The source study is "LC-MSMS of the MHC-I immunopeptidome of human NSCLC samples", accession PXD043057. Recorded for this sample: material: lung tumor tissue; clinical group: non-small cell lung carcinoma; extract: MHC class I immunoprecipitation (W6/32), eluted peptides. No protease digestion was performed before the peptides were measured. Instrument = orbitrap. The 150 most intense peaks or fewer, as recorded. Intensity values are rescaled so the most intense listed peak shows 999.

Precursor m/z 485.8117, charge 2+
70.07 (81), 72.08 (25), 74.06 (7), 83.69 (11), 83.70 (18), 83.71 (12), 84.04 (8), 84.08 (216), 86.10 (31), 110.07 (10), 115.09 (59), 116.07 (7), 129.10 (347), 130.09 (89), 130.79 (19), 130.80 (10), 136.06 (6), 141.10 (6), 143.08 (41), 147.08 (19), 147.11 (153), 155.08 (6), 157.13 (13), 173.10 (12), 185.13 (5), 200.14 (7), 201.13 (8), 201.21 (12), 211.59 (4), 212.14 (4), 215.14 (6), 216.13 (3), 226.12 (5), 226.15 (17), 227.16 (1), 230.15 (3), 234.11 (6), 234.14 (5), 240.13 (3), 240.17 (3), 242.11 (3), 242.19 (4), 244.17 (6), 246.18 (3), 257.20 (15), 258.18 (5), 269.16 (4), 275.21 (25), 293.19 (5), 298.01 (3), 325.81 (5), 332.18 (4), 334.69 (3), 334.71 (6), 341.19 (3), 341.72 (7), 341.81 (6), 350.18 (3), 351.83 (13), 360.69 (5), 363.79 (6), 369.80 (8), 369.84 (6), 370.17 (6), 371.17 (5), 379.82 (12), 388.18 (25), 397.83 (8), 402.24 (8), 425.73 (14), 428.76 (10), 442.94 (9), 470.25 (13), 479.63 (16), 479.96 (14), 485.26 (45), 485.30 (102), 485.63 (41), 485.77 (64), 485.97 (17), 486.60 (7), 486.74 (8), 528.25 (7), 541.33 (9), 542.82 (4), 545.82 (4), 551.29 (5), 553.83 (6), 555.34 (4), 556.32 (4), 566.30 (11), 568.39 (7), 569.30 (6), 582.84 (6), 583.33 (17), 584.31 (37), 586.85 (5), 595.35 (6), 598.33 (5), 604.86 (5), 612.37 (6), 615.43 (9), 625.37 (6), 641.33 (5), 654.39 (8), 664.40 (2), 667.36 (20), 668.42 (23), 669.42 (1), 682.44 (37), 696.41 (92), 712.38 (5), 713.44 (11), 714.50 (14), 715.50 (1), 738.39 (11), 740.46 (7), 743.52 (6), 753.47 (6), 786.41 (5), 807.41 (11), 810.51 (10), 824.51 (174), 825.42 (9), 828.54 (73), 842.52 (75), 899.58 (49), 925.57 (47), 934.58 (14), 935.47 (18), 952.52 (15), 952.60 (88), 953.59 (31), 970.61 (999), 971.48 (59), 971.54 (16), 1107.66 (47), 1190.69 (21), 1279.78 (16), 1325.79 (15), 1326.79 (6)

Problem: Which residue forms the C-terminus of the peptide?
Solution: Lysine (K)

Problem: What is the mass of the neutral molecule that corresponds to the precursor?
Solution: Neutral mass: 969.609 Da; formula: (m/z − 1.00728) × 2.

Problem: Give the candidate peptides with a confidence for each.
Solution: AANGRILKK
Confidence: near certain, 99%

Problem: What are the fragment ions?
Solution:
ion	m/z
precursor	970.61
y1-H2O	129.10
immonium K-NH3	84.08
b8	824.51
y1	147.11
b7	696.41
y1-NH3	130.09
y7	828.54
a2	115.09
y8	899.58
b2	143.08
immonium L/I	86.10
y2	275.21
a7	668.42
b6	583.33
y2-H2O	257.20
y6	714.50
b5	470.25
b6-NH3	566.30
y2-NH3	258.18
a6	555.34
y6 M+1	715.50
a7 M+1	669.42

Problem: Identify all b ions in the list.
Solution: b2, b5, b6, b7 and b8.

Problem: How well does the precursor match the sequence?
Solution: Theory gives m/z 485.8115; the error is then +0.5 ppm.